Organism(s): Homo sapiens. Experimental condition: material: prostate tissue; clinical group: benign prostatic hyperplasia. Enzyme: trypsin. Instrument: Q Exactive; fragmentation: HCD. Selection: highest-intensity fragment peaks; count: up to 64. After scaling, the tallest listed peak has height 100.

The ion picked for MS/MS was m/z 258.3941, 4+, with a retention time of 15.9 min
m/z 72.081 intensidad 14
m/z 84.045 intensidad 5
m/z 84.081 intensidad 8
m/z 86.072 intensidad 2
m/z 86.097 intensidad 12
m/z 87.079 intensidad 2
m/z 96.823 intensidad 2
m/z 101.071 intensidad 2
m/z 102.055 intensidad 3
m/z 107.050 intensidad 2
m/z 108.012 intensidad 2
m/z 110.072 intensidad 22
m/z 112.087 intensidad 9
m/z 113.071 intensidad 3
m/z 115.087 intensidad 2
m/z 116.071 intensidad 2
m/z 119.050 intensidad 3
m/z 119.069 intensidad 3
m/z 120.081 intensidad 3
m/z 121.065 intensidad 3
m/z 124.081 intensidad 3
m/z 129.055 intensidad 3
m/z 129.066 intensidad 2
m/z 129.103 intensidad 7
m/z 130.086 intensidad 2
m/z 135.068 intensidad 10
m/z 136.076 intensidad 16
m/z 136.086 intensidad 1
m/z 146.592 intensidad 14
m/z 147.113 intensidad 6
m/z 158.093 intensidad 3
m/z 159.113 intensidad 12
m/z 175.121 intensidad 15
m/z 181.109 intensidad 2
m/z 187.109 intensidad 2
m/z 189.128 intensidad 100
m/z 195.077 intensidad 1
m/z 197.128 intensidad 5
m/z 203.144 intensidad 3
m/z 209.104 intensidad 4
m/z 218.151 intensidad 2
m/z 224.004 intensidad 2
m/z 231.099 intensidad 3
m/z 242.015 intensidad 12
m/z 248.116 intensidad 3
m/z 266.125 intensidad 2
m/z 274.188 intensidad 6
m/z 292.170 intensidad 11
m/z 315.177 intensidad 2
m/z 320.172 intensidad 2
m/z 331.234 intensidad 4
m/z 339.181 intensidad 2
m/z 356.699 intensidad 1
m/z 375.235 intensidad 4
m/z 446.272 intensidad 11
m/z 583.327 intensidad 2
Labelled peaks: {"175.121": "y1", "375.235": "y3", "446.272": "y4", "583.327": "y5", "292.170": "y5++", "320.172": "b2", "158.093": "y1-NH3", "266.125": "int. GAH", "86.097": "imm. L/I", "110.072": "imm. H", "112.087": "imm. R-NH3", "136.076": "imm. Y"}
Peptide: RYGAHASLR
ID confidence: confident, 99%
Formula: C44H71N17O12 | Calculated monoisotopic mass: 1029.5468 Da | Precursor error: +0.5 ppm | Share of listed intensity explained: 28% | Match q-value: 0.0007 | Protein: Olfactomedin-like protein 3 (OLFML3, Q9NRN5) | Taxon: Homo sapiens | Residues whose order the peaks leave open: R1-Y2, G3-A4, S7-L8